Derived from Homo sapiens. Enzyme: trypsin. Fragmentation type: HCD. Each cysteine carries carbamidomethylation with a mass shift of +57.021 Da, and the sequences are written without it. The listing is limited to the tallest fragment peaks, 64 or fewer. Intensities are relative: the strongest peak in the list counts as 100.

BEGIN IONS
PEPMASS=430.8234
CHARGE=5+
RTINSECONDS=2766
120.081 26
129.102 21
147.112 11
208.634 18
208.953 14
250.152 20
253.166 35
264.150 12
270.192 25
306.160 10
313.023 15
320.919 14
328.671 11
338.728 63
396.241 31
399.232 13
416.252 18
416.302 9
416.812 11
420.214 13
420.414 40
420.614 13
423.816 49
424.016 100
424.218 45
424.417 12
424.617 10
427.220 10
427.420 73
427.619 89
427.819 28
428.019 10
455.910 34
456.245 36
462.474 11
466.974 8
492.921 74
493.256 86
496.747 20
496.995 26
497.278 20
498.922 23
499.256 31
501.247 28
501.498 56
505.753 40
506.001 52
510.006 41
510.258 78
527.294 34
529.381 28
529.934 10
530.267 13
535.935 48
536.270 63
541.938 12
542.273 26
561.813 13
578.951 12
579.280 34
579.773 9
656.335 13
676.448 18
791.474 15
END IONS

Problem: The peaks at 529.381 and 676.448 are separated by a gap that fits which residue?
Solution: The distance between the peaks is 147.067, which fits the residue mass of phenylalanine (F), 147.068.

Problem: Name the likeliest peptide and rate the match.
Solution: LREQEEDKEMADFLRIK [confident]

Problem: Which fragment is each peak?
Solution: Imm-F 120.08, y1-H2O 129.10, y1 147.11, b2-NH3 253.17, b4 2+ 264.15, b2 270.19, b5 2+ 328.67, y5 2+ 338.73, y6 2+ 396.24, b3 399.23, prec-H2O 5+ 427.22, prec-NH3 5+ 427.42, prec-NH3 5+ isotope 427.62, prec-NH3 5+ 2nd isotope 427.82, prec-NH3 5+ 3rd isotope 428.02, y11 3+ 455.91, y11 3+ isotope 456.25, y8 2+ 497.28, y12 3+ 498.92, y12 3+ isotope 499.26, b4 527.29, y4 529.38, y13 3+ 541.94, b9 2+ 579.28, b5 656.34, y5 676.45, y6 791.47